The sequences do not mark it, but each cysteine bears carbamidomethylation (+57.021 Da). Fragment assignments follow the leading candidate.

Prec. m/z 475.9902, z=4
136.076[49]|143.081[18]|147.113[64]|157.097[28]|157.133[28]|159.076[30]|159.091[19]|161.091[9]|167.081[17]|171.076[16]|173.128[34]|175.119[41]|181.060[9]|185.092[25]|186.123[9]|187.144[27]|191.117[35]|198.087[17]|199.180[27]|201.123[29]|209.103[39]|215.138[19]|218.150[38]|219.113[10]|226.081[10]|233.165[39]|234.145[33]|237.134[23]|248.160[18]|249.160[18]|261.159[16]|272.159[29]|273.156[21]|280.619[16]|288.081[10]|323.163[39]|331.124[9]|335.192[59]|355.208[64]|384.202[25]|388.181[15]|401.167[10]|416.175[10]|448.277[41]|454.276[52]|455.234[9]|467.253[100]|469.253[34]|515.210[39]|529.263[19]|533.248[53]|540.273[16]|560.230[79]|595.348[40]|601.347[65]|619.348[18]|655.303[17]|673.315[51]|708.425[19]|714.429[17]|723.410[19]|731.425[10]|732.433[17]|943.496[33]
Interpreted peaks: {"y(1) +K": 147.113, "y(2) +A": 218.150, "y(3) +H": 355.208, "y(4) +V": 454.276, "y(5) +F": 601.347, "y(5)+++": 201.123, "y(6) +I": 714.429, "y(9) +GGD": 943.496, "b(3) +SGK": 273.156, "b(4) +N(+0.98)": 388.181, "b(6) +GD": 560.230, "b(6)++": 280.619, "b(7) +L": 673.315, "b(7)-H2O": 655.303, "internal-N(+0.98)GD": 288.081, "internal-TGGD": 331.124, "internal-FVH": 384.202, "internal-N(+0.98)GDL": 401.167, "internal-KN(+0.98)GD": 416.175, "internal-PSTGGD": 515.210}
Potential peptides:
#1 SGKN(+0.98)GDLPSTGGDIFVHAK (0.95)
PTMs: deamidation on N4
Theoretical neutral mass: 1899.9327 Da
Error: -0.5 ppm
Cleavages seen: 11 of 18
From protein: Dyp-type peroxidase (TRIADDRAFT_20245, B3RLX2)
Order not fixed by the main ion series: S1-K3, G5-D6, P8-T10, G11-D13

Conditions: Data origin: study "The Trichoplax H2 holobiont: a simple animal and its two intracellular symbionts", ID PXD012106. Source organism: Trichoplax sp. H2. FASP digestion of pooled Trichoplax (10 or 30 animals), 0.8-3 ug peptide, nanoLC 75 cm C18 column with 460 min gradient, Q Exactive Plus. Experimental condition: material: whole animals. The enzyme used for digestion was trypsin. Ion dissociation was performed by HCD.